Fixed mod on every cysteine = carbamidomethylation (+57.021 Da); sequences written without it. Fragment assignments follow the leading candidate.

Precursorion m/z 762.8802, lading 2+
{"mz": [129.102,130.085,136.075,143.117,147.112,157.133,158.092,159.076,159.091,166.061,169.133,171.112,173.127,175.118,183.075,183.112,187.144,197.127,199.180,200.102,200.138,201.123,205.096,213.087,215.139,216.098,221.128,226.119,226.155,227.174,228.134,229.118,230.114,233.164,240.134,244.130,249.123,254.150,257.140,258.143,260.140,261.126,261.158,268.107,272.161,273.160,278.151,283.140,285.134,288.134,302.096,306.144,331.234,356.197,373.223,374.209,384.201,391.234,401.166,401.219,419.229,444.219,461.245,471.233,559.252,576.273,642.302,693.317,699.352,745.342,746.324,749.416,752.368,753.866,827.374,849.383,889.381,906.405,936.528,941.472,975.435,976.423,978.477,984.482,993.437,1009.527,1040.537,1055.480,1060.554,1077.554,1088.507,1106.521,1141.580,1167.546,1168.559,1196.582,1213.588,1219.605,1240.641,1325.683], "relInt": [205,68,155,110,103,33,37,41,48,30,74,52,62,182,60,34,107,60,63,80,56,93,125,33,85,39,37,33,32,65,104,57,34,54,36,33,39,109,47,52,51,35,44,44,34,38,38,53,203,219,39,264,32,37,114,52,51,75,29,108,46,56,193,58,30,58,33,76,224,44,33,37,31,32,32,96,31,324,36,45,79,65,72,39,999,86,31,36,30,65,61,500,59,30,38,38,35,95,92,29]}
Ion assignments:
  993.437 y9
  1106.521 y10
  906.405 y8
  306.144 b3
  288.134 b3-H2O
  461.245 y4
  175.118 y1
  205.096 b2
  254.150 int GTL-H2O
  401.219 b4-H2O
  187.144 int TL-CO
  849.383 y7
  1219.605 y11
  201.123 int LS
  215.139 int TL
  975.435 y9-H2O
  391.234 a4
  227.174 int LL
  199.180 int LL-CO
  173.127 int LS-CO
  1088.507 y10-H2O
  197.127 int TL-H2O
  576.273 y5
  444.219 y4-NH3
  258.143 int LSG
  159.091 W immonium
  419.229 b4
  159.076 int GT
  216.098 int NT
  278.151 a3
  158.092 y1-NH3
  240.134 int LSG-H2O
  272.161 int GTL
  183.112 int LS-H2O
  753.866 precursor-H2O++
  889.381 y8-NH3
Sequence: FGTLLSGSWDNTAR, probability 99%
Modified residues: none
Precursor error: +5.9 ppm
Matched intensity: 55%
Backbone bonds with an ion: 9 of 13

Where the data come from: Digestion was done with trypsin. The data come from Orbitrap Fusion Lumos.